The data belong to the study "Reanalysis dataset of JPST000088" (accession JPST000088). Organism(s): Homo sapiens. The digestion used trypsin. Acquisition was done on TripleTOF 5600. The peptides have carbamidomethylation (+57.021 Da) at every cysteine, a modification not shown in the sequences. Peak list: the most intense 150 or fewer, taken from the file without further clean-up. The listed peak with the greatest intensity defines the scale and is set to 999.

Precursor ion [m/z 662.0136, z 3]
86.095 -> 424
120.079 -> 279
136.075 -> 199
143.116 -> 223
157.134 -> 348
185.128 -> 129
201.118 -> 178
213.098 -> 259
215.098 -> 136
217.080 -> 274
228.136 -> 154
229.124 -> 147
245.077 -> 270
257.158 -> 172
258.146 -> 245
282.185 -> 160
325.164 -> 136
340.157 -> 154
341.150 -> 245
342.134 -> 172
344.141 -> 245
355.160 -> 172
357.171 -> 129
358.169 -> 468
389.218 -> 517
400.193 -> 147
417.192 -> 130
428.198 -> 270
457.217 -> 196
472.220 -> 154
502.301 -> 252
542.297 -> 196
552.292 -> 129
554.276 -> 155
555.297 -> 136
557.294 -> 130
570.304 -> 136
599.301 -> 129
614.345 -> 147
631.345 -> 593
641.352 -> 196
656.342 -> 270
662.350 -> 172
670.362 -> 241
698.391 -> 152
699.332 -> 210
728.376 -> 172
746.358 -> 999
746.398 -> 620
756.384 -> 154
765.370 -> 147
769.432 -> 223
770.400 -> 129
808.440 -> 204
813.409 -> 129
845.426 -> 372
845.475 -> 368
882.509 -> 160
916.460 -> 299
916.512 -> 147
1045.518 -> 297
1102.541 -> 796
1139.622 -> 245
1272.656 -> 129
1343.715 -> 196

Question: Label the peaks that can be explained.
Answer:
389.218 → y3 +NQK
502.301 → y4 +L
631.345 → y5 +E
746.358 → y6 +D
845.426 → y7 +V
916.460 → y8 +A
1045.518 → y9 +E
1102.541 → y10 +G
1272.656 → y12 +GL
185.128 → b2 +AI
641.352 → b6
882.509 → b9 +AGL
258.146 → y2-NH3
599.301 → y11-H2O 2+
157.134 → a2
656.342 → precursor-NH3 3+
228.136 → int. VAG
86.095 → Imm-L/I

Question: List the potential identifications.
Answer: AILDEVAGLGEAVDELNQK
Est. probability: 99%

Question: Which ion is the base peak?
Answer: m/z 746.358 is assigned as y6, that is, the last 6 residues (DELNQK), charge 1+.

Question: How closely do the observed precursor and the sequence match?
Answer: Calculated m/z: 662.0126; error: +1.5 ppm.

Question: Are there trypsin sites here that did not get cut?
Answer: No missed cleavages.